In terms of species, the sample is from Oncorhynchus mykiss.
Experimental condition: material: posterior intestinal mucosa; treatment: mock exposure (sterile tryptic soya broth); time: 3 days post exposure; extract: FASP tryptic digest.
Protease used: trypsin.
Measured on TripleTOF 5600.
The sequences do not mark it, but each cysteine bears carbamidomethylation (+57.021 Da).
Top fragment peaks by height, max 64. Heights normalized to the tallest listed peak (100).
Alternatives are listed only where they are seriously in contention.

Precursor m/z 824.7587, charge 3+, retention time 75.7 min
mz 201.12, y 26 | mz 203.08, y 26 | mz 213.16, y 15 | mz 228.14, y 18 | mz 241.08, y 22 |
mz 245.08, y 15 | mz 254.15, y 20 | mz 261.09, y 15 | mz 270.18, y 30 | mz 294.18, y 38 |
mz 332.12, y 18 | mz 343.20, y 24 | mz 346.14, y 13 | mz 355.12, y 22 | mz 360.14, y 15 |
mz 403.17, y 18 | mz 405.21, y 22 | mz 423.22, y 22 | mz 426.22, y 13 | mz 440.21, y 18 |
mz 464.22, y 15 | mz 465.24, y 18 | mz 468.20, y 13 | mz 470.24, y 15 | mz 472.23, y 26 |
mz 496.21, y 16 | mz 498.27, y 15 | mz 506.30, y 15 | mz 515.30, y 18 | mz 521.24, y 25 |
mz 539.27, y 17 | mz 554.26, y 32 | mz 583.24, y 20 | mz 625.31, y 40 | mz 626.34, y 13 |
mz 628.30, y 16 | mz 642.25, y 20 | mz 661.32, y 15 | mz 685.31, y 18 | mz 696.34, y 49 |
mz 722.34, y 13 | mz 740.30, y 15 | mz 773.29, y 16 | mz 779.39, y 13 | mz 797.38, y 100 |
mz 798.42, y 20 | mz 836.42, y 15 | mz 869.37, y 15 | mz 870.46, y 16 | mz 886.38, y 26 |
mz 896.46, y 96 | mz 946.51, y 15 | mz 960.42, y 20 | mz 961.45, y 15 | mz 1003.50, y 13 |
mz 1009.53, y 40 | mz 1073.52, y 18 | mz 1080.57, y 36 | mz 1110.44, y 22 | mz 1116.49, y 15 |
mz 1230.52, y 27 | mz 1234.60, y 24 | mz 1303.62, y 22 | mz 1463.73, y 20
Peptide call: VAVFFTNGPSVDSAAIVTAAMEFK - 99%
Mods: none
Precursor error: +5.5 ppm
Observed mass: 2471.254 Da
Residues the ladder does not order: V1-V3, F4-G8, P9-D12, S13-A14, F23-K24
Peak labels:
| m/z | ion |
|---|---|
| 201.12 | int(VT) |
| 203.08 | int(AM) |
| 213.16 | int(IV) |
| 270.18 | b3 |
| 294.18 | y2 |
| 332.12 | int(AME) |
| 343.20 | int(SAAI) |
| 405.21 | y3-H2O |
| 423.22 | y3 |
| 440.21 | y8-NH3^2 |
| 554.26 | y4 |
| 625.31 | y5 |
| 696.34 | y6 |
| 779.39 | y7-H2O |
| 797.38 | y7 |
| 836.42 | b8 |
| 896.46 | y8 |
| 1003.50 | b10-NH3 |
| 1009.53 | y9 |
| 1080.57 | y10 |
| 1234.60 | b12 |
| 1303.62 | b13-H2O |
| 1463.73 | b15 |